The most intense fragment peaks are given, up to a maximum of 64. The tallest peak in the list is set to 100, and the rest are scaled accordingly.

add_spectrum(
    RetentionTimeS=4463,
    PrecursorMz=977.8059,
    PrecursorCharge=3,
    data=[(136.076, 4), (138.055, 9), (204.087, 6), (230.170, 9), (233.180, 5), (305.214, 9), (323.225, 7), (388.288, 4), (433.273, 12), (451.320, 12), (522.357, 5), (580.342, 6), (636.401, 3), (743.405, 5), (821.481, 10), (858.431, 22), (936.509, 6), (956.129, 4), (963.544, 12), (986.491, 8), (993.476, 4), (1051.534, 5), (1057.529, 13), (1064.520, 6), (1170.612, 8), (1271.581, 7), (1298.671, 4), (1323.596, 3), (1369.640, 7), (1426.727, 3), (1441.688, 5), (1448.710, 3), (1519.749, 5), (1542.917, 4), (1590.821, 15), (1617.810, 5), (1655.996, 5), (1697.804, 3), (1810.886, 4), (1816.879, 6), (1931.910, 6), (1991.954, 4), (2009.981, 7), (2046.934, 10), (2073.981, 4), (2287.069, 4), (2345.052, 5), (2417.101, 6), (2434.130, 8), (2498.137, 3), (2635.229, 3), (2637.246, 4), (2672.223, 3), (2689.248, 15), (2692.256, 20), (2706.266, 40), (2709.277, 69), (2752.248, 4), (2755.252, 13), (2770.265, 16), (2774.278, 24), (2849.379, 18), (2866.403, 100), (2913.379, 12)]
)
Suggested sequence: [TMTpro]-QFYDQALQQAVM[Oxidation]DDDANNAK[TMTpro] and a sodium ion in place of a proton (+21.982 Da), position not fixed by the fragments - 0.90
Precursor neutral mass: 2930.396 Da
Peaks accounted for:
m/z 136.076: imm(Y)
m/z 305.214: cleaved tag
m/z 433.273: b1
m/z 451.320: y1
m/z 522.357: y2
m/z 580.342: b2
m/z 636.401: y3
m/z 743.405: b3
m/z 821.481: y5
m/z 858.431: b4
m/z 936.509: y6
m/z 986.491: b5
m/z 1051.534: y7
m/z 1057.529: b6
m/z 1170.612: b7
m/z 1271.581: y9-CH4SO
m/z 1298.671: b8
m/z 1426.727: b9
m/z 1441.688: y11-CH4SO
m/z 1697.804: y13-CH4SO
m/z 1810.886: y14-CH4SO
m/z 1816.879: b13-CH4SO
m/z 1931.910: b14-CH4SO
m/z 2009.981: y16-CH4SO
m/z 2046.934: b15-CH4SO
m/z 2073.981: y16
m/z 2417.101: b19-CH4SO

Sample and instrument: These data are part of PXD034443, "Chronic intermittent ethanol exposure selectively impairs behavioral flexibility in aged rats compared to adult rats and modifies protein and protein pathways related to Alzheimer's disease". Taxon: Rattus norvegicus. Recorded for this sample: material: hippocampus; time: aged (70 weeks old at start); tmt mix: ethanol gavage and water gavage rats; fraction: 19. The proteins underwent trypsin digestion. Analysis was carried out on Q Exactive HF.